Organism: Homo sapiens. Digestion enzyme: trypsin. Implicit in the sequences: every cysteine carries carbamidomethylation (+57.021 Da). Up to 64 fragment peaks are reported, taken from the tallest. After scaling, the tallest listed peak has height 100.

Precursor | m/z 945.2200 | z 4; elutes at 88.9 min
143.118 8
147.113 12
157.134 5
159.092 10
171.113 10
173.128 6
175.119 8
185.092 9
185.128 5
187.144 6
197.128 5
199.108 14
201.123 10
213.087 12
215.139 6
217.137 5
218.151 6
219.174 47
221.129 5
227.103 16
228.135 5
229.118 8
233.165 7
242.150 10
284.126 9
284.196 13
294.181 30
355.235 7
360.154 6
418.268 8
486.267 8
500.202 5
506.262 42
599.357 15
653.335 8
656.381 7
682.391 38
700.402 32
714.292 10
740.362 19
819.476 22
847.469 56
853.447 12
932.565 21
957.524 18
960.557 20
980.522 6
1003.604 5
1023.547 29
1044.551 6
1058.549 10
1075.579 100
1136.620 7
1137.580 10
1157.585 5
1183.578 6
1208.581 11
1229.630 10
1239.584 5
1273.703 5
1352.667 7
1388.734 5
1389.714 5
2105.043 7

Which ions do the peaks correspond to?
y1 +K 147.113; y2 +F 294.181; y4 +PD 506.262; y5 +F 653.335; y6 +S 740.362; y7 +I 853.447; y9 +GI 1023.547; y10 +I 1136.620; y11 +H 1273.703; y12 +D 1388.734; y18 2105.043; b4 486.267; b5 +L 599.357; b6 +T 700.402; b7 +F 847.469; b8 +I 960.557; b9 +D 1075.579; b6-H2O 682.391; b9-NH3 1058.549; a7 819.476; TV-CO internal 173.128; DP-CO internal 185.092; LT-CO internal 187.144; LT-H2O internal 197.128; PE-CO internal 199.108; TV internal 201.123; DP internal 213.087; LT internal 215.139; PE internal 227.103; ID internal 229.118; PEG internal 284.126; FPD internal 360.154; PEGSE internal 500.202

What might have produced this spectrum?
* RETVLTFIDPEGSEVDMVEEIDHIGIISFPDFK (0.99)
Probably co-isolated: LGLALNFSVFHYEIANSPEEAISLAK (3+, m/z 945.16): b2 171.113; y2 218.151; b3 284.196; b4 355.235; y4 418.268; y9 957.524